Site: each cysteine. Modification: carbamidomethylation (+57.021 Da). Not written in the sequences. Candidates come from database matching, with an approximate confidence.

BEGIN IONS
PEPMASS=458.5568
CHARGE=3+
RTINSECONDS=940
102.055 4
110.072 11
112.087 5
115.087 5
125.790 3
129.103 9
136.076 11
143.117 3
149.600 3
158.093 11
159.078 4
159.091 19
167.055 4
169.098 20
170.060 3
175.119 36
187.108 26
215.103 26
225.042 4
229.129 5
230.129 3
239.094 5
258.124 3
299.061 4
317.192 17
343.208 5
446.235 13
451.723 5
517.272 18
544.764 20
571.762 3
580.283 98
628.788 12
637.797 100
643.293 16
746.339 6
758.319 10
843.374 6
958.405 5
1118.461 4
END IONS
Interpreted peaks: 175.119 -> y1 +R | 317.192 -> y3 +AA | 446.235 -> y4 +E | 517.272 -> y5 +A | 746.339 -> y7 +ND | 451.723 -> y8^2 +R | 544.764 -> y9^2 +W | 580.283 -> y10^2 +A | 637.797 -> y11^2 +D | 215.103 -> b2 +VD | 158.093 -> y1-NH3 | 229.129 -> y2-NH3 | 628.788 -> y11-H2O^2 | 187.108 -> a2 | 230.129 -> internal AW-CO | 258.124 -> internal AW | 102.055 -> E immonium | 112.087 -> R-NH3 immonium | 159.091 -> W immonium
Putative peptide: VDAWRNDAEAAR [very strong, 99%]
PTMs: none; Formula: C57H88N20O20; Monoisotopic mass: 1372.6484 Da; Precursor mass error: +0.1 ppm; Cleavages seen: 9 of 11; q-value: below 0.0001; Species: Caulobacter vibrioides; Precursor neutral mass: 1372.649 Da; Residues whose order the peaks leave open: N6-D7

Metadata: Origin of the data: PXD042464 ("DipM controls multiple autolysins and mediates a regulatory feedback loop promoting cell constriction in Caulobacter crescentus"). The sample was prepared from Caulobacter vibrioides. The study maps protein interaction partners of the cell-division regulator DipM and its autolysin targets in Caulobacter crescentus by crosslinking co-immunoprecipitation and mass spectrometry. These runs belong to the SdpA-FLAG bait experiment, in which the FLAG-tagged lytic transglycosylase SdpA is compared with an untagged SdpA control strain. Recorded for this sample: strain: NA1000 derivative; material: cells; extract: anti-FLAG co-immunoprecipitation after formaldehyde crosslinking. The peptides result from digestion with trypsin. The peptide ions were fragmented by HCD; the mass spectrometer was Q Exactive Plus.